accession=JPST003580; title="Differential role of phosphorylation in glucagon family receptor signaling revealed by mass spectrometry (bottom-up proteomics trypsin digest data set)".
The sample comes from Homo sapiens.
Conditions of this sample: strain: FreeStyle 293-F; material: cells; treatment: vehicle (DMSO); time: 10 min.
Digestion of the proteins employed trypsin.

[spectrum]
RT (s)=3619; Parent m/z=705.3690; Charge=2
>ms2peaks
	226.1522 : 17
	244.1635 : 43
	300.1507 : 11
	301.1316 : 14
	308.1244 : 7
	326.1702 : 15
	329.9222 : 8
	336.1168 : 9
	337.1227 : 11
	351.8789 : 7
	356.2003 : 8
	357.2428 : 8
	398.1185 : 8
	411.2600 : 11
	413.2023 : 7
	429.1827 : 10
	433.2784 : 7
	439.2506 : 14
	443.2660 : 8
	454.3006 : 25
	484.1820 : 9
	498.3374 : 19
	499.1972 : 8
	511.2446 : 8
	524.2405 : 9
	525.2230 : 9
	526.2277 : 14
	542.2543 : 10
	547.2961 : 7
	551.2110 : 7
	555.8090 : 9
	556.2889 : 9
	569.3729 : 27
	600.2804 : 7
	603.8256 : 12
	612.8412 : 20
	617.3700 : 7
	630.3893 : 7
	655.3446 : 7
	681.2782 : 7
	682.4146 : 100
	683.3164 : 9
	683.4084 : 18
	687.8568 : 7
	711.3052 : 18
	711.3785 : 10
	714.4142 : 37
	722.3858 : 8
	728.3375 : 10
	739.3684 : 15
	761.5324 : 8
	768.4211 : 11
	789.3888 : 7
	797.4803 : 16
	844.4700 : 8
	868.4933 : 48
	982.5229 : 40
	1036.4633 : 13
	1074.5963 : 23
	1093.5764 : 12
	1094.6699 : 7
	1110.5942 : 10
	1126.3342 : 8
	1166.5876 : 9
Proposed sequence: GELQNWPDLLPK - 0.99
Mods: none; Molecular formula: C65H100N16O19; Organism: Homo sapiens; Neutral mass: 1408.723 Da; Residues whose order the peaks leave open: G1-L3, P7-L9, P11-K12
Annotated peaks:
244.1635	y2
300.1507	b3
301.1316	internal NW
326.1702	internal PDL
357.2428	y3
524.2405	b5-H2O
525.2230	b5-NH3
542.2543	b5
547.2961	y9-NH3^2+
555.8090	y9^2+
603.8256	y10-NH3^2+
682.4146	y6
711.3052	b6-NH3
728.3375	b6
868.4933	y7
982.5229	y8
1036.4633	b9-NH3
1093.5764	y9-NH3
1110.5942	y9
1166.5876	b10